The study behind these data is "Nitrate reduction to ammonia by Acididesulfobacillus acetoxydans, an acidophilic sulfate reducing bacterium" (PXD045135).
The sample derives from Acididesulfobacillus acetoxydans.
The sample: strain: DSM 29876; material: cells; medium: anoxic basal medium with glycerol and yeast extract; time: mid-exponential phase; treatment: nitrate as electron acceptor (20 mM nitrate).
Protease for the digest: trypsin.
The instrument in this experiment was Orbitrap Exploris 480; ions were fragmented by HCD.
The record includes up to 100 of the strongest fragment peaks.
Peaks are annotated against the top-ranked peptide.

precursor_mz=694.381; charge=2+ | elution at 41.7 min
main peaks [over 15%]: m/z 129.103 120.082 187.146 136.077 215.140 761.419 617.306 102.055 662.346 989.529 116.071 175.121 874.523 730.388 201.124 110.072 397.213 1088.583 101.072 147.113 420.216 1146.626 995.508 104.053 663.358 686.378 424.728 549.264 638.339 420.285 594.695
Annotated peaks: 215.140 = a2; 761.419 = y7; 102.055 = a1; 662.346 = y6; 989.529 = y9; 175.121 = y1; 1088.583 = y10; 420.216 = y4; 549.264 = y5
Peptide call: ELGVDIVIESTGR
Certainty: near certain
Close rivals: none found
Chemical formula: C59H102N16O22
Calculated monoisotopic mass: 1386.7355 Da
Matched intensity: 30%
Bond coverage: 7 of 12
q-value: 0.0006
Source protein: Glyceraldehyde-3-phosphate dehydrogenase (DEACI_2591, A0A8S0X5T8)
Residues: 88-100
Organism: Acididesulfobacillus acetoxydans
Residues whose order the peaks leave open: E1-G3, D5-I6, S10-G12